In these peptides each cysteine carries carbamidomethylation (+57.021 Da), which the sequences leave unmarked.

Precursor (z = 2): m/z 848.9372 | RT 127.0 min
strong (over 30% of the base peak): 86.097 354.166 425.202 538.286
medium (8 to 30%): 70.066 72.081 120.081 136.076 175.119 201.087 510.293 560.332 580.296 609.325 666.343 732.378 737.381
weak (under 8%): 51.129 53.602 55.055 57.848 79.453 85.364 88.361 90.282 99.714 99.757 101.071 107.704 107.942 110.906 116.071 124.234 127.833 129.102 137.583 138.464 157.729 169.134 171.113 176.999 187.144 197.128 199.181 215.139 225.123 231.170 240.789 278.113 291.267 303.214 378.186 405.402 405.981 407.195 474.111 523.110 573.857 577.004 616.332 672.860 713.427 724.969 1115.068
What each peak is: 86.097 -> Imm-L/I, 101.071 -> Imm-Q, 175.119 -> y1, 197.128 -> a2, 201.087 -> EA internal, 225.123 -> b2, 303.214 -> y2, 354.166 -> b3, 407.195 -> b4-H2O, 425.202 -> b4, 510.293 -> a5, 538.286 -> b5, 560.332 -> y4, 580.296 -> y11^2, 609.325 -> b6, 666.343 -> b7, 732.378 -> y6, 737.381 -> b8
Shortlist: {"[-17.0265]-QLEAIAGAIDGDAWKR": 0.99}
Mods: cyclisation to pyroglutamate on the N-terminus
Chemical formula: C75H117N21O24
Mass error: +1.1 ppm
Matched intensity: 65%
Backbone bonds with an ion: 11 of 15
From protein: Triosephosphate isomerase (CNAG_02035, J9VT31)
Taxon: Cryptococcus neoformans
Observed mass: 1695.860 Da
Residues the ladder does not order: Q1-L2, I9-D10, G11-D12, A13-W14

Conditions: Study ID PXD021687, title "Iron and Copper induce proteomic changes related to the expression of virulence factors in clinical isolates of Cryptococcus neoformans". The sample was prepared from Cryptococcus neoformans VNI. Sample details: strain: clinical isolate 2807 (VNI); material: cytoplasmic protein extract of yeast cells; medium: minimal medium. For digestion, trypsin was used. MS instrument: Q Exactive HF.